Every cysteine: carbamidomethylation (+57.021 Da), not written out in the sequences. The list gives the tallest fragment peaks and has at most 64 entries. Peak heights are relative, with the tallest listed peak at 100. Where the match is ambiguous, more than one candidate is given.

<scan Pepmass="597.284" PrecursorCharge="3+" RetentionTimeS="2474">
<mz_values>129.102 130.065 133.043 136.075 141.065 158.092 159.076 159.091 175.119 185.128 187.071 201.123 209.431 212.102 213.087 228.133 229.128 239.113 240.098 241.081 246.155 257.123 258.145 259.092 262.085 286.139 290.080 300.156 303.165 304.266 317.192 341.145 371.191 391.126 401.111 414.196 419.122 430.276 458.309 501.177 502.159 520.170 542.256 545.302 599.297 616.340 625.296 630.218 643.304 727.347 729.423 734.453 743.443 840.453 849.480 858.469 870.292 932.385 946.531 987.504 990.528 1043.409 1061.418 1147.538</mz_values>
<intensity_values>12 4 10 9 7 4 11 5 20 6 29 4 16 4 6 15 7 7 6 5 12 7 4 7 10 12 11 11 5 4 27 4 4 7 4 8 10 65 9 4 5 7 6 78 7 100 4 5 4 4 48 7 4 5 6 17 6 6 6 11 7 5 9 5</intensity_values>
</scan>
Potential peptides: {"GEVQQTCEELADLAAR": 0.99}
Mods: only the fixed ones
Theoretical neutral mass: 1788.8312 Da
Bonds covered: 14 of 15
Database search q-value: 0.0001
Source protein: Microneme protein MIC11 (TGGT1_204530, A0A125YJF7)
Position in protein: 84-99
Precursor neutral mass: 1788.830 Da
Annotated peaks: 616.340 y(6)+, 545.302 y(5)+, 430.276 y(4)+, 729.423 y(7)+, 187.071 b(2)+, 317.192 y(3)+, 175.119 y(1)+, 858.469 y(8)+, 228.133 int(VQ), 246.155 y(2)+, 286.139 b(3)+, 300.156 y(6)-NH3++, 987.504 y(9)+, 159.076 a(2)+, 290.080 int(CE), 133.043 imm. C(cam), 262.085 int(TC), 419.122 int(CEE), 1061.418 b(9)+, 414.196 b(4)+, 259.092 int(EE), 229.128 y(2)-NH3+, 520.170 int(TCEE), 391.126 int(TCE), 257.123 int(QQ), 542.256 b(5)+, 185.128 int(LA), 840.453 y(8)-H2O+, 1043.409 b(9)-H2O+, 1147.538 y(10)+, 241.081 int(EE-H2O), 258.145 a(3)+, 625.296 b(6)-H2O+, 401.111 int(CEE-H2O), 158.092 y(1)-NH3+, 371.191 int(ADLA), 643.304 b(6)+
Probably mixed in: KYIGPIATPDYIVIAR [z=3] - 458.309 y(4)+, 734.453 y(6)+, 743.443 b(7)+, 849.480 y(7)+, 946.531 y(8)+

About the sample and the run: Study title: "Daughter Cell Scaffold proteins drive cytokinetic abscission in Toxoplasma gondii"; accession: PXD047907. organism=Toxoplasma gondii GT1. Sample conditions: material: tachyzoites. Enzyme used for proteolysis: trypsin. Acquisition was done on Q Exactive.